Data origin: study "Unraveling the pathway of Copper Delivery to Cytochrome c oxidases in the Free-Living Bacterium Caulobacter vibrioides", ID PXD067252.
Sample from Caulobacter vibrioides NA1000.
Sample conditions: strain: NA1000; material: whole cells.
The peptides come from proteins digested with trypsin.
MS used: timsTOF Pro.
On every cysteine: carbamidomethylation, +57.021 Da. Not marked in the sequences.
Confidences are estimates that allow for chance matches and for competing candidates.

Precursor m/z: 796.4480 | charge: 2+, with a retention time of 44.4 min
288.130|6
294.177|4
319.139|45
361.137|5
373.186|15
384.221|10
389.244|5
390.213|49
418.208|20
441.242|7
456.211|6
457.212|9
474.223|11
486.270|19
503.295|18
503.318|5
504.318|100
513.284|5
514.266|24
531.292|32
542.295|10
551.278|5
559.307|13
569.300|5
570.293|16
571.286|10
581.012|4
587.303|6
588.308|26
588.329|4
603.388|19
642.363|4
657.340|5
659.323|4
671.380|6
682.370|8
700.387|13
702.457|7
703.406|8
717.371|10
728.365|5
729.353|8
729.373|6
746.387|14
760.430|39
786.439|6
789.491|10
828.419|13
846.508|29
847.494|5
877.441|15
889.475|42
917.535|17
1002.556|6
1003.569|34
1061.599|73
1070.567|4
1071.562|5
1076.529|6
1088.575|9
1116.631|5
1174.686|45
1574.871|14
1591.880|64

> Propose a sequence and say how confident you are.
FGNVLGSAGSVVPIFK (99%)

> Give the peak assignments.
{"y2": 294.18, "b3": 319.14, "internal-GNVL": 384.22, "a4": 390.21, "b4": 418.21, "a5": 503.30, "y4": 504.32, "b5-H2O": 513.28, "b5-NH3": 514.27, "b5": 531.29, "b6-NH3": 571.29, "b6": 588.31, "y5": 603.39, "b7-H2O": 657.34, "y6": 702.46, "b8-H2O": 728.37, "b8-NH3": 729.35, "b8": 746.39, "y7": 789.49, "y8": 846.51, "y9": 917.54, "y11": 1061.60, "b12-H2O": 1070.57, "b12-NH3": 1071.56, "b12": 1088.58, "y12": 1174.69, "p": 1591.88}
Probable second peptide in the scan: SALSDLLEGGGTVLTR [z=2] - b5 474.22, b6 587.30, b7 700.39, y7 703.41, y8 760.43, y9 889.48, y10 1002.56